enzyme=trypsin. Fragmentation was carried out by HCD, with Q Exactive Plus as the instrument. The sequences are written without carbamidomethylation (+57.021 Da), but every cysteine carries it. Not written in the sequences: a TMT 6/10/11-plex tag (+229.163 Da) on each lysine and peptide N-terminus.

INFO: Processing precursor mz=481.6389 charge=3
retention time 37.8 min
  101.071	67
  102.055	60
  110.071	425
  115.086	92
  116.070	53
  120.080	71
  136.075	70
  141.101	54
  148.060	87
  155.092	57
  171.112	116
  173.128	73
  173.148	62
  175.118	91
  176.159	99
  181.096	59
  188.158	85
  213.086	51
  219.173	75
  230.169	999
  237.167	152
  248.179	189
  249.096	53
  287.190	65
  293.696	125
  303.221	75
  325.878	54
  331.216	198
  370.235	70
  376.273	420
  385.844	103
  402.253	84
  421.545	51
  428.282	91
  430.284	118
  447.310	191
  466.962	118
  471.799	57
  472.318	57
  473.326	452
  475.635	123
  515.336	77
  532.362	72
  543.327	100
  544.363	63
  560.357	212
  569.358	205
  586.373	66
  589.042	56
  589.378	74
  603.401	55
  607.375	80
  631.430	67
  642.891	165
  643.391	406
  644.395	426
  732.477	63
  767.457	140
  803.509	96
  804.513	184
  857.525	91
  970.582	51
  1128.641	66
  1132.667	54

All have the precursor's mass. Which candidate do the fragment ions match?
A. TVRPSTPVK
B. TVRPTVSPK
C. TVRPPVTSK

Select B (TVRPTVSPK). The number of matched b and y ions is 5 for A, 9 for B and 5 for C.

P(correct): 0.99
Fragment matches: 230.169 -> tag ion, 237.167 -> y2(2+), 293.696 -> b3(2+), 303.221 -> a1, 331.216 -> b1, 376.273 -> y1, 430.284 -> b2, 473.326 -> y2, 475.635 -> precursor-18(3+), 543.327 -> y3-17, 560.357 -> y3, 569.358 -> b3-17, 767.457 -> b5-17, 857.525 -> y6, 970.582 -> b7